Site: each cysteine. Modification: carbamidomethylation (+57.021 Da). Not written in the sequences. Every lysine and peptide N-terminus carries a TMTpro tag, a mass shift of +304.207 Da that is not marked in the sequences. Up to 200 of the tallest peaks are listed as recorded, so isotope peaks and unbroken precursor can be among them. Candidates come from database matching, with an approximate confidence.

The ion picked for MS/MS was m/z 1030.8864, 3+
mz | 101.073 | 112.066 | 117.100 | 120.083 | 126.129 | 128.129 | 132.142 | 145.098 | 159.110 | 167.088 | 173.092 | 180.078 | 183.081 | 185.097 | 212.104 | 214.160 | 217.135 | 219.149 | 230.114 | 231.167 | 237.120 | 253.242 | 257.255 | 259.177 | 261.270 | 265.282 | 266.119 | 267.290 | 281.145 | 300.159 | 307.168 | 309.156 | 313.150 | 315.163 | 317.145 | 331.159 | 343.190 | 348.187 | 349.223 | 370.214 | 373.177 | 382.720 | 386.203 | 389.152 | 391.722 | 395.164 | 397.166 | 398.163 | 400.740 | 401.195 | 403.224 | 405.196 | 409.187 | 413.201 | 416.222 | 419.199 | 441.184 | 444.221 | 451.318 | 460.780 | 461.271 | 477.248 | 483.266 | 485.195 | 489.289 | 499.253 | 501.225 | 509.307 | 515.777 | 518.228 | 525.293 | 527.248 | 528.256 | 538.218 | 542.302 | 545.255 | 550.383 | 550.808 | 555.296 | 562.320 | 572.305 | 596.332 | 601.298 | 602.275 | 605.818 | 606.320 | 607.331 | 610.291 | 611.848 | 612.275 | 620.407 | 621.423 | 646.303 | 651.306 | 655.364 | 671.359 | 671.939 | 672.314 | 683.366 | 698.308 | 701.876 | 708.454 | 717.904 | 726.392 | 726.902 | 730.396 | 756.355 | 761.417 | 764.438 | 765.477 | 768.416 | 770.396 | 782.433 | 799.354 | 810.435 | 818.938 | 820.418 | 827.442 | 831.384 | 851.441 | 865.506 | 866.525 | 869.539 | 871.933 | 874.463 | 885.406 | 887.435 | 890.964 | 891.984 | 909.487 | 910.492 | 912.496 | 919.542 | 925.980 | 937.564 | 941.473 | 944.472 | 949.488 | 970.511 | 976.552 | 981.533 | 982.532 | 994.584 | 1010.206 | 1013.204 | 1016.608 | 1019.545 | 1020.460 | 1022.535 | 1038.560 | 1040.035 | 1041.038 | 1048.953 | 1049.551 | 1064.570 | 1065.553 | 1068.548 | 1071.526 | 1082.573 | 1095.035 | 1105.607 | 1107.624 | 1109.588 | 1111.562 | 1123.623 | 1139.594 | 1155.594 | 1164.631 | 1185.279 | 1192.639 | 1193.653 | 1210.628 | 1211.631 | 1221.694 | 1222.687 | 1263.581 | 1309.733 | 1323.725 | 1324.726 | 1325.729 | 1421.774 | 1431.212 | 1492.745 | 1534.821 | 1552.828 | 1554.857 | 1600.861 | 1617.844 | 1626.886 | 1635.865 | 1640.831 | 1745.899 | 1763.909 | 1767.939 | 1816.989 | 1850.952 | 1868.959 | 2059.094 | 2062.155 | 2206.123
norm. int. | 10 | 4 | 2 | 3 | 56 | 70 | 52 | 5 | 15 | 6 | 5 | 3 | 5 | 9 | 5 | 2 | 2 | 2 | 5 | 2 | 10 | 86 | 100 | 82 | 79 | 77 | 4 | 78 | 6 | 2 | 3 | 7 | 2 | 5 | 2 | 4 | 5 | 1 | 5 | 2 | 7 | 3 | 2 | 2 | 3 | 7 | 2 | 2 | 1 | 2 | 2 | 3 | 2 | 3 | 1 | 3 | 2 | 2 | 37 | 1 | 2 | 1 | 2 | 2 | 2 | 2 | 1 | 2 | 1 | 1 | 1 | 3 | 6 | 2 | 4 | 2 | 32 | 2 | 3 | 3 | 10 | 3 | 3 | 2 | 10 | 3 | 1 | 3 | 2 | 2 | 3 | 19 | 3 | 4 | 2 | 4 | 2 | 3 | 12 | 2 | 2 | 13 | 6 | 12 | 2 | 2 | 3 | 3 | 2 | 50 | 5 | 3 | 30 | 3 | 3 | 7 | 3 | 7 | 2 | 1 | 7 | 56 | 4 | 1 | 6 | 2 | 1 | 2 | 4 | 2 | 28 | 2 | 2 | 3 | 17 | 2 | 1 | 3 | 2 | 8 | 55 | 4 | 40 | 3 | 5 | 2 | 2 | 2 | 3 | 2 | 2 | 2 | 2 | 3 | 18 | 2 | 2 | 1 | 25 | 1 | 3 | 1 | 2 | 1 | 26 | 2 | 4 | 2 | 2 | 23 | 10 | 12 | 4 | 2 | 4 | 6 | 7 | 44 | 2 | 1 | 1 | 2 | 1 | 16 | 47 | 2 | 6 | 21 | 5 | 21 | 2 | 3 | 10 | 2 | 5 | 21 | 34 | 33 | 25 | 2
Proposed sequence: GFSSVQATQLQTTQSVEGATGSAVK [confident, 99%]
Theoretical neutral mass: 3089.6490 Da | Error: -3.8 ppm | Share of listed intensity explained: 48% | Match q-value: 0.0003 | From protein: Ubiquitin-associated protein 2-like isoform X29 (Ubap2l, A0A9J7JBD5) | Location: 651-675 | Organism: Cricetulus griseus | Order taken from the database: G1-F2, Q11-T12, T13-Q14
Explained peaks: 120.08: immonium F | 126.13: reporter ion | 128.13: reporter ion | 132.14: reporter ion | 145.10: int(AT-CO) | 173.09: int(AT) | 212.10: int(TQ-H2O) | 230.11: int(TQ) | 313.15: int(QTT-H2O) | 315.16: int(SVQ) | 317.15: int(TQS) | 331.16: int(QTT) | 386.20: int(SVQA) | 451.32: y1 | 489.29: y8-NH3++ | 509.31: b2 | 550.38: y2 | 562.32: y9++ | 596.33: b3 | 611.85: y10++ | 621.42: y3 | 655.36: y11++ | 683.37: b4 | 708.45: y4 | 761.42: y13-NH3++ | 765.48: y5 | 782.43: b5 | 866.53: y6 | 910.49: b6 | 919.54: y7-H2O | 937.56: y7 | 981.53: b7 | 982.53: b7 isotope | 994.58: y8 | 1064.57: b8-H2O | 1065.55: b8-NH3 | 1082.57: b8 | 1105.61: y9-H2O | 1123.62: y9 | 1192.64: b9-H2O | 1210.63: b9 | 1211.63: b9 isotope | 1222.69: y10 | 1309.73: y11 | 1323.73: b10 | 1324.73: b10 isotope | 1325.73: b10 2nd isotope | 1534.82: b12-H2O | 1552.83: b12 | 1635.87: b13-H2O | 1763.91: b14-H2O | 1767.94: y15 | 1850.95: b15-H2O | 1868.96: b15

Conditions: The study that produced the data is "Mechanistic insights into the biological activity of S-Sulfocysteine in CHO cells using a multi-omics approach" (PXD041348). Species of origin: Cricetulus griseus. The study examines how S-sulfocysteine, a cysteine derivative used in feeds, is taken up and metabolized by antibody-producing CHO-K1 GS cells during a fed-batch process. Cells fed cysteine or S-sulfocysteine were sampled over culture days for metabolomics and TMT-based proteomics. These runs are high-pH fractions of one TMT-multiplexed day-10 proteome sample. Recorded for this sample: run type: fraction series; strain: CHO-K1 GS; material: cells; extract: tryptic peptides, high pH reversed-phase fraction; fraction: fraction 3. Cleavage enzyme: trypsin. Source instrument: timsTOF Pro.